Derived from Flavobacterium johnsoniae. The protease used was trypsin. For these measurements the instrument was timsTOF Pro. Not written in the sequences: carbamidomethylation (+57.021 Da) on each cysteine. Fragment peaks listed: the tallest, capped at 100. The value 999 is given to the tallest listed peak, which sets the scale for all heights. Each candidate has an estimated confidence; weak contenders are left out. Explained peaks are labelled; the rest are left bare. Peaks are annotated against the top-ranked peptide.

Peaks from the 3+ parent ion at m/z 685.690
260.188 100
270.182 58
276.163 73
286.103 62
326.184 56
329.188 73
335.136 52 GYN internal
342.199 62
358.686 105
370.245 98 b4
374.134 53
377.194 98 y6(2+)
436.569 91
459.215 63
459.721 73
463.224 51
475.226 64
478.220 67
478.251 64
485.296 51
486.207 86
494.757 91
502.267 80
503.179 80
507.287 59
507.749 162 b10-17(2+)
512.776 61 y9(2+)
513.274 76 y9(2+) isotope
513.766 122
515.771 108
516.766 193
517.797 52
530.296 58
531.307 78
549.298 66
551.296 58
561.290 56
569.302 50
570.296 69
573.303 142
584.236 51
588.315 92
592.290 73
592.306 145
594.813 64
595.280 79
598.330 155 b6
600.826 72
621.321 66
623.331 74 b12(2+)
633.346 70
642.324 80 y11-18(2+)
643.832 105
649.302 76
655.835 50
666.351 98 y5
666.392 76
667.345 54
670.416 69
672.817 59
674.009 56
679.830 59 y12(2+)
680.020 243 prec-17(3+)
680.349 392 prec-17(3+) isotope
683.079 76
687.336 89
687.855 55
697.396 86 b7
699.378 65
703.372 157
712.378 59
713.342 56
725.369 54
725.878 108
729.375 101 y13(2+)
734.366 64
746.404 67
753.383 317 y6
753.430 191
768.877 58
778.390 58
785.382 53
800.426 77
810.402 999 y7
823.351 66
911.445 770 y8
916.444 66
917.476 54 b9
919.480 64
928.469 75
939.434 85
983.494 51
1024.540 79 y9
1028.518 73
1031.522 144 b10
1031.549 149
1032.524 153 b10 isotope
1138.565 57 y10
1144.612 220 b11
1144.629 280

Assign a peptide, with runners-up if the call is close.
GKLANNVGYNLTGSYLNEK
Confidence: 99%

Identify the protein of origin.
TonB-dependent receptor (Fjoh_2248, A5FHN6), residues 394 to 412.